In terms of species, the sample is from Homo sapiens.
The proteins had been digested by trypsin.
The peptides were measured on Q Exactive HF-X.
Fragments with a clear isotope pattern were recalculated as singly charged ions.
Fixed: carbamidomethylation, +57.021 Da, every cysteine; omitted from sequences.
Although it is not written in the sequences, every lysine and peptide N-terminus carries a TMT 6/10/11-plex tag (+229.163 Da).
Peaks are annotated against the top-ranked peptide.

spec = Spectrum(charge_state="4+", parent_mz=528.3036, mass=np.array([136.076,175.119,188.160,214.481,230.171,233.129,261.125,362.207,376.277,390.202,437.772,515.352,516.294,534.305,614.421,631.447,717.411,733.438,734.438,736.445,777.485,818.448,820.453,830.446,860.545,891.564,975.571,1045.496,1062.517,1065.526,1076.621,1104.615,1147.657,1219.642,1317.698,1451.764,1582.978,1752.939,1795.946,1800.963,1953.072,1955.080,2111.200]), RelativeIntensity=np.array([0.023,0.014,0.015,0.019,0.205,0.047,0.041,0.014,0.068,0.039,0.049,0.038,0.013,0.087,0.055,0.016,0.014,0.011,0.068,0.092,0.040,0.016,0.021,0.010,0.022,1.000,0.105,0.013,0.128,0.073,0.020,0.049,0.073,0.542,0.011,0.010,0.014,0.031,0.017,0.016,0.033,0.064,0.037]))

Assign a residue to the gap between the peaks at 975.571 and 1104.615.
Subtraction gives 129.044, which matches the residue mass of glutamate (E) (129.043).

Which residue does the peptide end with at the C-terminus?
Lysine (K)

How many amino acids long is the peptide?
Residue count: 11.

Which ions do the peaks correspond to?
376.277 = y1, 631.447 = y3, 891.564 = y5, 390.202 = b1, 860.545 = b3, 975.571 = b4, 1104.615 = b5, 1219.642 = b6, 515.352 = y2-NH3, 614.421 = y3-NH3, 777.485 = y4-NH3, 437.772 = y5-NH3++, 362.207 = a1, 1076.621 = a5, 233.129 = internal PY-CO, 261.125 = internal PY, 516.294 = internal PYVR, 136.076 = imm Y, 230.171 = intact tag

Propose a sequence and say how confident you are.
CLKDEDPYVRK
How sure: near certain, 99%

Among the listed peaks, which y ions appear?
y1, y3 and y5.